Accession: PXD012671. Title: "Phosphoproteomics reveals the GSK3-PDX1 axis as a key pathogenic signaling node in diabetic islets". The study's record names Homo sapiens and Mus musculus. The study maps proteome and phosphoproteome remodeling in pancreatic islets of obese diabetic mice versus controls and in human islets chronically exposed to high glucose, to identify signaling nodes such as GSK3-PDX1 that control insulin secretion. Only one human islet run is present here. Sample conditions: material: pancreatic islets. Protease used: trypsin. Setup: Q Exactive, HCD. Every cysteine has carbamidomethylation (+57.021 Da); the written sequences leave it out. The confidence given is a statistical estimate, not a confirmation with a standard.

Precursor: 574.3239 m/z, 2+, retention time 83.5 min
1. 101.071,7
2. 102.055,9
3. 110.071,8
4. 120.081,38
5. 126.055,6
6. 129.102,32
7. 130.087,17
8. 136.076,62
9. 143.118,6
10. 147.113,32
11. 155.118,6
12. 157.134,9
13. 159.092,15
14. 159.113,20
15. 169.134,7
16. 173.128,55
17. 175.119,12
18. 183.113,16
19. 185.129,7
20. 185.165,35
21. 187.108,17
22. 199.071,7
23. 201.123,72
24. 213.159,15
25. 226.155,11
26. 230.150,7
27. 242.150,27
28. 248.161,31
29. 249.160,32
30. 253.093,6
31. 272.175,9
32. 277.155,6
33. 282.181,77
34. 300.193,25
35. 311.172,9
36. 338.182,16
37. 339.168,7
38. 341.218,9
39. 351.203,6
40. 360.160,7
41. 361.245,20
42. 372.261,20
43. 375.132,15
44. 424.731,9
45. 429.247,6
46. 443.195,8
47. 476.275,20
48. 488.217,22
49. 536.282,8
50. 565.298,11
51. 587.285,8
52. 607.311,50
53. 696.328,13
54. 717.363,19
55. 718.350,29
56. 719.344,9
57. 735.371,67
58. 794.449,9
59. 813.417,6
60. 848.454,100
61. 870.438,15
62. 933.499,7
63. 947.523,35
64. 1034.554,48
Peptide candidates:
1) LSVLQMDITK | 99%
Modifications: none; Elemental formula: C50H90N12O16S; Calculated monoisotopic mass: 1146.6318 Da; Protein match: 17-beta-hydroxysteroid dehydrogenase type 2 (HSD17B2, P37059); Taxon: Homo sapiens; Precursor neutral mass: 1146.633 Da; Order taken from the database: none
Peak annotations: 848.454 = y7+, 282.181 = b3-H2O+, 201.123 = b2+, 735.371 = y6+, 173.128 = a2+, 607.311 = y5+, 1034.554 = y9+, 185.165 = VL-CO internal, 947.523 = y8+, 129.102 = y1-H2O+, 147.113 = y1+, 248.161 = y2+, 718.350 = y6-NH3+, 242.150 = LQ internal, 300.193 = b3+, 488.217 = LQMD internal, 361.245 = y3+, 476.275 = y4+, 159.113 = SV-CO internal, 717.363 = y6-H2O+, 130.087 = y1-NH3+, 187.108 = SV internal, 183.113 = b2-H2O+, 375.132 = QMD internal, 213.159 = VL internal, 424.731 = y7++, 341.218 = VLQ internal, 230.150 = y2-H2O+, 101.071 = immonium Q, 360.160 = MDI internal